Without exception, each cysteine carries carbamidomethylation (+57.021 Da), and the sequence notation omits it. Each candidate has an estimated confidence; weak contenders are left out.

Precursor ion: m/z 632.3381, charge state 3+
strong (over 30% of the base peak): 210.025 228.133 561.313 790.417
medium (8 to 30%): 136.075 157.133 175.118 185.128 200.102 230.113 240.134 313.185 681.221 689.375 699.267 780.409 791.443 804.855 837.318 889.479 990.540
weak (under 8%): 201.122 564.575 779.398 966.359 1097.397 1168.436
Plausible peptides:
1. VQVAGTYSVTVTQPAAFR (90%)
PTMs: none | Chemical formula: C85H135N23O26 | Error: -1.3 ppm | Intensity explained: 58% | Bonds covered: 7 of 17 | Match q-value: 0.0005 | Organism: Pseudomonas putida | Precursor neutral mass: 1893.992 Da | Residues the ladder does not order: V1-Q2, V3-V9, P14-F17
Peaks accounted for:
- y_5, 561.313
- y_7, 790.417
- b_2, 228.133
- y_1, 175.118
- y_9, 990.540
- imm(Y), 136.075
- int(PAA), 240.134
- int(TQ), 230.113
- y_8, 889.479
- y_6, 689.375
- int(VT), 201.122

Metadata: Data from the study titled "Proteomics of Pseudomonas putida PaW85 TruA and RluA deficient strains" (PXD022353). Material from Pseudomonas putida KT2440 was analysed. Sample details: strain: PaW85 (KT2440 isogenic); material: whole cells; genotype: wild type; medium: M9 glucose + casamino acids; time: mid-log phase. Enzymatic digestion was performed using trypsin. MS instrument: LTQ Orbitrap XL.